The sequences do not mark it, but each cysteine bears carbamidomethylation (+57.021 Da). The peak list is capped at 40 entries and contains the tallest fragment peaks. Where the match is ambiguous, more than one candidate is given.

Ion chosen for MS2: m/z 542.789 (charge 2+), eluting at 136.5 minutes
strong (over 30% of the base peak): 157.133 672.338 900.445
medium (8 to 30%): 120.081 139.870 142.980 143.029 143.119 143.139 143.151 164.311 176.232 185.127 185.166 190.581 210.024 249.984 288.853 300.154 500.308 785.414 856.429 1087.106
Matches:
1) ALDLENIMR[Label:13C(6)15N(4)], 0.98
Modified residues: a heavy SILAC label on R9
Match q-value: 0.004
Neutral mass: 1083.563 Da
Peaks accounted for: b8 (900.445), a2 (157.133), y5 (672.338), y6 (785.414), b3 (300.154), b2 (185.127)

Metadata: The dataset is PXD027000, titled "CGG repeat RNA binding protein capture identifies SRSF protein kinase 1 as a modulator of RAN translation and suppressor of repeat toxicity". Taxonomy: Homo sapiens. Enzyme: trypsin. Peptides were fragmented with HCD and the spectra were recorded on Orbitrap Fusion.